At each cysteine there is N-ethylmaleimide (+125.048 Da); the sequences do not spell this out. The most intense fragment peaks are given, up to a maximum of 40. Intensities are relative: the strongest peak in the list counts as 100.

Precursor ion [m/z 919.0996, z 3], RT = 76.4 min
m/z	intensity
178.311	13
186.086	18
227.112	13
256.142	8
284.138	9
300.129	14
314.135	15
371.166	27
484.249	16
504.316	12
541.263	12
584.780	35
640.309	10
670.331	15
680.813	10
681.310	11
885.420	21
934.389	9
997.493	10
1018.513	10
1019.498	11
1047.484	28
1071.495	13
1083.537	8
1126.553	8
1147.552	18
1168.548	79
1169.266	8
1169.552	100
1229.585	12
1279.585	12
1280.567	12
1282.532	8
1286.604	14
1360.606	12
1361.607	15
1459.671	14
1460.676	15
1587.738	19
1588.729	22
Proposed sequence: ANNYEEGRIPSEVQPWSQWIGSHA
Est. probability: 99%
Mods: none | Theoretical neutral mass: 2754.2786 Da | Precursor error: -0.6 ppm | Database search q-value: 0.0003
Identified fragments:
178.311	13	unassigned
186.086	18	b2
227.112	13	y2
256.142	8	int. PW-CO
284.138	9	int. PW
300.129	14	b3
314.135	15	int. PSE
371.166	27	y4
484.249	16	y5
504.316	12	unassigned
541.263	12	int. PSEVQ
584.780	35	y10++
640.309	10	unassigned
670.331	15	y6
680.813	10	b12++
681.310	11	b12++ isotope
885.420	21	y8
934.389	9	b8
997.493	10	unassigned
1018.513	10	unassigned
1019.498	11	unassigned
1047.484	28	b9
1071.495	13	y9
1083.537	8	unassigned
1126.553	8	unassigned
1147.552	18	unassigned
1168.548	79	y10
1169.266	8	unassigned
1169.552	100	y10 isotope
1229.585	12	unassigned
1279.585	12	y11-NH3
1280.567	12	unassigned
1282.532	8	unassigned
1286.604	14	unassigned
1360.606	12	b12
1361.607	15	b12 isotope
1459.671	14	b13
1460.676	15	b13 isotope
1587.738	19	b14
1588.729	22	b14 isotope

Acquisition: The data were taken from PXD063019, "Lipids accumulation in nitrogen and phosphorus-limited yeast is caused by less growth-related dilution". The study covers Yarrowia lipolytica and Rhodotorula toruloides. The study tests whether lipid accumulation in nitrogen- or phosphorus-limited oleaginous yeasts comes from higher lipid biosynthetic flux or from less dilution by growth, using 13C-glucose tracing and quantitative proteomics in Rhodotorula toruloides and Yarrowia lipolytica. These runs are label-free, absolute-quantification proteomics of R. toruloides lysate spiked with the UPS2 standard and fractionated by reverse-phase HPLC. Sample details: strain: IFO0880; material: cells; method: label-free data-dependent acquisition, Orbitrap Fusion Lumos. Protein digestion was performed with trypsin. Which fragmentation method? HCD.